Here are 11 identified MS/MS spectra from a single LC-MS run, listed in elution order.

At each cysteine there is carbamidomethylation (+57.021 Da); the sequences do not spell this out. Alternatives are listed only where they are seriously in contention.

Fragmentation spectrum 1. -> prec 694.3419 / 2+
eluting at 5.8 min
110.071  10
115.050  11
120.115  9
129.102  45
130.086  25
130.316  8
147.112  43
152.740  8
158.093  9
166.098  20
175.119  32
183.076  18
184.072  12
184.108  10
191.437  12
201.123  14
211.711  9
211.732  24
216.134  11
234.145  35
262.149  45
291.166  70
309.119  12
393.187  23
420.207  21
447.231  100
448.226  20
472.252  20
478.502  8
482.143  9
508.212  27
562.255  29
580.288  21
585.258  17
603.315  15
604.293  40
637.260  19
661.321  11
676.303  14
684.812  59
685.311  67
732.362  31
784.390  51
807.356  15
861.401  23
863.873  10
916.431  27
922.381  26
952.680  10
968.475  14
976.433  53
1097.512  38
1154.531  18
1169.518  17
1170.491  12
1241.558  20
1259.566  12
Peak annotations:
129.102: y1-H2O
130.086: y1-NH3
147.112: y1
201.123: a2
216.134: y2-H2O
234.145: y2
291.166: y3
420.207: y4
472.252: b4
580.288: y11++
604.293: y6
784.390: b7
916.431: y9
968.475: b9
1097.512: b10
1154.531: b11
1241.558: b12
Peptide: VESRPTNPSEGSK (0.99)

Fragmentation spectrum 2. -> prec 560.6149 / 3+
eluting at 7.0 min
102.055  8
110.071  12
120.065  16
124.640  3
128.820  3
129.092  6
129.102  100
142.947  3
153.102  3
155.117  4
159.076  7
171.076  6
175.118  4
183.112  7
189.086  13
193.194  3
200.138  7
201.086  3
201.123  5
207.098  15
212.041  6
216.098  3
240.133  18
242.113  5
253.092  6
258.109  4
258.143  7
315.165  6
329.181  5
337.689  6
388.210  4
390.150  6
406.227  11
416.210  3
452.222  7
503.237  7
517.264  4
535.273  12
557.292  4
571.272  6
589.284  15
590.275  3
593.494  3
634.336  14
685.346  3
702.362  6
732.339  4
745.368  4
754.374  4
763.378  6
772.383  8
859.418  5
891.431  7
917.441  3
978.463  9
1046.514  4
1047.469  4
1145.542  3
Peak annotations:
102.055: y1-H2O
110.071: H immonium
120.065: y1
159.076: internal AS
183.112: b2-NH3
189.086: y2-H2O
200.138: b2
201.086: internal AE
201.123: internal IS
207.098: y2
216.098: internal SGA
240.133: internal EK-H2O
253.092: internal DH
258.109: internal GAE
258.143: internal EK
315.165: b3
329.181: internal EKA
388.210: y4-H2O
390.150: internal DHH
406.227: y4
416.210: internal EKAS
452.222: b4
503.237: internal DHHI
517.264: y5-H2O
535.273: y5
571.272: b5-H2O
589.284: b5
634.336: y6
685.346: b6-NH3
702.362: b6
732.339: y14-NH3++
745.368: y7-H2O
763.378: y7
772.383: b7-NH3
891.431: y9
917.441: b9
978.463: y10
1046.514: b10
1145.542: b11
Peptide: AKDHHISGAEVEKAST (0.99)

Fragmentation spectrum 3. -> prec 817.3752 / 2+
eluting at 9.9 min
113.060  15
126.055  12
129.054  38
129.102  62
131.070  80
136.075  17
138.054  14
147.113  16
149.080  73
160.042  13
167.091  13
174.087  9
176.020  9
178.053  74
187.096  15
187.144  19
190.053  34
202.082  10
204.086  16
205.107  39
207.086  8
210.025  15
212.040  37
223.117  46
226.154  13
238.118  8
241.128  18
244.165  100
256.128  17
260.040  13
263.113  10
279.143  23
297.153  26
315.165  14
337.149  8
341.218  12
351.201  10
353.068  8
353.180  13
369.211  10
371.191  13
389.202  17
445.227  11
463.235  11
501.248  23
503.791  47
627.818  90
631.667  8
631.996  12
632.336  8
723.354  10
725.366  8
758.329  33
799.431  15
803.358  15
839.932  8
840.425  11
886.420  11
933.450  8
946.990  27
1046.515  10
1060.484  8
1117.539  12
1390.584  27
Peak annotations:
129.102: y1-H2O
147.113: y1
226.154: y2-H2O
244.165: y2
803.358: b8
1046.515: y9
1060.484: b10
1117.539: y10
1390.584: b13
Peptide: DGTGWASKQEQSDPK (0.90)

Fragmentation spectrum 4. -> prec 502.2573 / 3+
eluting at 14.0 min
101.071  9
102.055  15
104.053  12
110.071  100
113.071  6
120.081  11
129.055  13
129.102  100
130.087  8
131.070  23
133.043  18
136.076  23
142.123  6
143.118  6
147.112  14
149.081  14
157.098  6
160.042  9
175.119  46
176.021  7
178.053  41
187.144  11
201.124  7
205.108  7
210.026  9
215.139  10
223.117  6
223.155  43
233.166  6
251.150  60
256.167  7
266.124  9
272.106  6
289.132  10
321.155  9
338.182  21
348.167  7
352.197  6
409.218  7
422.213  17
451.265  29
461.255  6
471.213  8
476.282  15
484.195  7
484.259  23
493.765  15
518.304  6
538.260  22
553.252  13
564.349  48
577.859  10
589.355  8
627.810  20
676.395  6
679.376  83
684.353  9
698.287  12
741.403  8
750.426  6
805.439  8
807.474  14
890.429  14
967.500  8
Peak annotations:
102.055: E immonium
110.071: H immonium
133.043: C(cam) immonium
136.076: Y immonium
175.119: y1
187.144: internal LT-CO
215.139: internal LT
223.155: a2
251.150: b2
289.132: internal CK
321.155: y2-NH3
338.182: y2
352.197: b3
409.218: b4
451.265: y3
471.213: b8++
484.259: y7++
538.260: b5
564.349: y4
627.810: y10++
679.376: y5
684.353: y11++
698.287: b6
807.474: y6
967.500: y7
Peptide: HLTGECKDLIYR (0.99)

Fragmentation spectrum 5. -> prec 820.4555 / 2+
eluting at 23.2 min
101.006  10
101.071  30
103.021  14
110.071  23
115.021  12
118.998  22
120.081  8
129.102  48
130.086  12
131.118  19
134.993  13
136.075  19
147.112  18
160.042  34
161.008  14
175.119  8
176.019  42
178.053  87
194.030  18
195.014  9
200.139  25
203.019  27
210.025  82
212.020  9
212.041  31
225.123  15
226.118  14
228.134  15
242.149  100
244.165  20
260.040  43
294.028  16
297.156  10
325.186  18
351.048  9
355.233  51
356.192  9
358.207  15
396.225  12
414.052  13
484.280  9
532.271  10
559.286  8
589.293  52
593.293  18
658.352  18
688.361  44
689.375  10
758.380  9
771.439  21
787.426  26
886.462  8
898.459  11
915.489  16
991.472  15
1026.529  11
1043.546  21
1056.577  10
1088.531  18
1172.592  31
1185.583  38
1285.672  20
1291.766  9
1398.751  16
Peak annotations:
101.071: Q immonium
129.102: y1-H2O
130.086: y1-NH3
147.112: y1
200.139: y2-H2O
225.123: b2-NH3
242.149: b2
355.233: b3
356.192: internal QQV
532.271: y5
589.293: y6
688.361: y7
787.426: y8
898.459: y9-NH3
915.489: y9
1043.546: y10
1172.592: y11
1285.672: y12
1398.751: y13
Peptide: LQLLEQQVVGGEQAK (0.99)

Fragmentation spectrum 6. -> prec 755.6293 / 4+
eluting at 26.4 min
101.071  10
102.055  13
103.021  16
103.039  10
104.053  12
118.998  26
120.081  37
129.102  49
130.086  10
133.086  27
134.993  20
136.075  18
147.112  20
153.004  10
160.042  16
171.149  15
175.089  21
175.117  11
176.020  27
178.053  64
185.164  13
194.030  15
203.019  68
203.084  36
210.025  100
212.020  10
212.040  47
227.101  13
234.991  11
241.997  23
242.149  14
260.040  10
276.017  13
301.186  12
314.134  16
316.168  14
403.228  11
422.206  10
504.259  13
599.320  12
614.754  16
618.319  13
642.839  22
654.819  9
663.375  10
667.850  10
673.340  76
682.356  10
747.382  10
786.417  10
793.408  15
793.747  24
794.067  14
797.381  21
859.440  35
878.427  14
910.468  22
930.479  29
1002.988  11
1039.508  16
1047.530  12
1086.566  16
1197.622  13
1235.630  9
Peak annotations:
101.071: Q immonium
102.055: E immonium
104.053: M immonium
120.081: F immonium
129.102: y1-H2O
130.086: y1-NH3
147.112: y1
175.089: a2
203.084: b2
314.134: internal PES
316.168: b3
504.259: y14+++
599.320: y11++
642.839: y12++
786.417: b7
859.440: y23+++
1047.530: b9
1197.622: y11
Peptide: MAIQVDKFNFESVPESPGEKGHFANLK (0.90)
Probably co-isolated: GRPAPLQDETLGVASVPSQWR, charge 3, m/z 755.40; its peaks: y1 175.117, y5 673.340, y8 930.479, y10 1086.566, b12 1235.630

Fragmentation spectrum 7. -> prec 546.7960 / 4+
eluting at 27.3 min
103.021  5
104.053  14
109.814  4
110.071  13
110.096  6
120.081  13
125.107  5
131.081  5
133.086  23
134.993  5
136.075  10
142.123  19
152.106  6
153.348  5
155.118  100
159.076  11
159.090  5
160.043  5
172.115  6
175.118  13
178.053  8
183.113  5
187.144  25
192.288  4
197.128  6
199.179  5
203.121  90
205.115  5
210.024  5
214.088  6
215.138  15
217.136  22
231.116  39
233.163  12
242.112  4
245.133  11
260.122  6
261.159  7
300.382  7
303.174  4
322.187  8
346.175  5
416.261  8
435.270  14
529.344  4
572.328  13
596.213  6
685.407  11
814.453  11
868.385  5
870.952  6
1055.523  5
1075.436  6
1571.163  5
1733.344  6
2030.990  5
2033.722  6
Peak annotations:
104.053: M immonium
110.071: H immonium
120.081: F immonium
175.118: y1
203.121: a2
231.116: b2
242.112: internal TGT-H2O
260.122: internal TGT
322.187: y2
435.270: y3
572.328: y4
685.407: y5
814.453: y6
Peptide: VMLTGTLSDRQPAELHLFR (0.90)

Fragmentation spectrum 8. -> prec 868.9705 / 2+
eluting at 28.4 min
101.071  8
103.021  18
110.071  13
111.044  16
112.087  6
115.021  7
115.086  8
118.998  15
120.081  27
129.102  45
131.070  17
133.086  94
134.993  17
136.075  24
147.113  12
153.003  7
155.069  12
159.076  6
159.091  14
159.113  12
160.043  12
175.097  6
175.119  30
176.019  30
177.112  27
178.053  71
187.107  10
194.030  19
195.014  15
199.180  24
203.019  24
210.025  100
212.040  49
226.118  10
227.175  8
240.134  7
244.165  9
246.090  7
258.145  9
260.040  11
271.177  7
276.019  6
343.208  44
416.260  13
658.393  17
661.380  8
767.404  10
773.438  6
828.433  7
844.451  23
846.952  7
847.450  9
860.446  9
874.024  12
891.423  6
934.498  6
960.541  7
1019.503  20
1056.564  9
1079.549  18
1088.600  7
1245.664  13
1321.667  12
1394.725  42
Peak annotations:
101.071: Q immonium
112.087: R-NH3 immonium
120.081: F immonium
136.075: Y immonium
159.113: a2
175.119: y1
187.107: b2
271.177: y2-NH3
343.208: b3
416.260: y3
658.393: y5
767.404: y12-NH3++
860.446: precursor-NH3++
934.498: y7
1079.549: b9
1321.667: b11
1394.725: y11
Peptide: SVRPYTVFELEQIR (0.90)

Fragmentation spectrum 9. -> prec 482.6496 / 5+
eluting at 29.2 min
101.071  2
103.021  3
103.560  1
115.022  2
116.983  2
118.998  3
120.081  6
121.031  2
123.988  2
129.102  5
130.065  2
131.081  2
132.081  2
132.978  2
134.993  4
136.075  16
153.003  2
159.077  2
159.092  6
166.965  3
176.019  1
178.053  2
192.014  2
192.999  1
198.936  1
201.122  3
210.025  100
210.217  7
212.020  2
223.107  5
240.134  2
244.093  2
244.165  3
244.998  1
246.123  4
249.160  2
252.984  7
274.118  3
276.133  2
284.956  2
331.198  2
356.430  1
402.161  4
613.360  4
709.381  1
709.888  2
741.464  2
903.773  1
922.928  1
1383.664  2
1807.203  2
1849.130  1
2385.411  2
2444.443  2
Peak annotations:
101.071: Q immonium
120.081: F immonium
129.102: y1-H2O
131.081: a2
136.075: Y immonium
159.077: b2
159.092: W immonium
244.165: y2
331.198: y3
402.161: b4
613.360: y6
709.381: y12++
709.888: y12++ isotope
741.464: y7
Peptide: ASQDINSYLSWFQQKPGKSPK (0.90)

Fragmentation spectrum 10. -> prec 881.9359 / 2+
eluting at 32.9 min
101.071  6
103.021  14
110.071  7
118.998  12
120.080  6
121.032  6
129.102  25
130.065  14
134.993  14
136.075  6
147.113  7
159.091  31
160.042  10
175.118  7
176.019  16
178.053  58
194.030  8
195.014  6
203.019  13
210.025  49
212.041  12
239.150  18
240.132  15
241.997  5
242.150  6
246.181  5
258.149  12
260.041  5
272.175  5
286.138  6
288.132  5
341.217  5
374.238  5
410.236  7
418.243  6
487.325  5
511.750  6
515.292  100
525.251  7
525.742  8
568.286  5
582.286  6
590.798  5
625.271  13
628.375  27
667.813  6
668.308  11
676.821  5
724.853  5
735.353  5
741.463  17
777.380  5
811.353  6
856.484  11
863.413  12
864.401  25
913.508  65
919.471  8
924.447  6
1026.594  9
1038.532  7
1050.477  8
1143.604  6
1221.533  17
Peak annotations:
101.071: Q immonium
129.102: y1-H2O
147.113: y1
159.091: W immonium
246.181: y2
288.132: b2
374.238: y3
487.325: y4
515.292: y8++
1143.604: y9
Peptide: WTNSMNELNWLQVK (0.99)

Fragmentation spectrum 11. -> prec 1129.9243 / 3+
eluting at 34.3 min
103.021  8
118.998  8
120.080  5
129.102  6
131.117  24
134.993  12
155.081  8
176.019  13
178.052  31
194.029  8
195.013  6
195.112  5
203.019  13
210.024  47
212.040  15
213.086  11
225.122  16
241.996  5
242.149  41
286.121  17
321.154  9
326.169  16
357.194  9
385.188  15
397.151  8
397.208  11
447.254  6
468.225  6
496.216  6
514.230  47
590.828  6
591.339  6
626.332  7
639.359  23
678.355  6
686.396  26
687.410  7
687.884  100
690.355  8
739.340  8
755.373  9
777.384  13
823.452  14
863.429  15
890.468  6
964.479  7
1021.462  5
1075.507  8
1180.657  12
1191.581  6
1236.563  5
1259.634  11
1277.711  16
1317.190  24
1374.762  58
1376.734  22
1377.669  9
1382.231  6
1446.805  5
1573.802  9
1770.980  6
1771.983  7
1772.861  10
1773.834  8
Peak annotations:
120.080: F immonium
155.081: internal PG
195.112: internal PP
213.086: internal PD
225.122: b2-NH3
242.149: b2
286.121: internal PGM
326.169: internal VEP
385.188: internal PGMV
397.208: internal PDLA
514.230: internal PGMVE
590.828: y10++
626.332: b6
639.359: y11++
686.396: y6
687.884: y12++
755.373: b7
823.452: y7
1180.657: y10
1277.711: y11
1317.190: y26++
1374.762: y12
1573.802: y31++
Peptide: IQPGMVEPGAGPQGLGQPDLAPPPFIHPGIFPR (0.90)

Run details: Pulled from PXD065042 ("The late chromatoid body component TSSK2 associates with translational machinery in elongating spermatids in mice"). Origin (species): Mus musculus. The study asks what the late chromatoid body does in elongating mouse spermatids, by identifying proteins that interact with its marker kinase TSSK2. TSSK2 complexes were immunoprecipitated from adult mouse testis lysate in two replicates and compared with a control mouse IgG immunoprecipitation by LC-MS/MS. Recorded for this sample: strain: C57BL/6; material: testis lysate; treatment: anti-TSSK2 immunoprecipitation; extract: co-immunoprecipitation on Protein G beads. Digestion enzyme: trypsin. Precursors were fragmented using HCD; instrument: Q Exactive HF.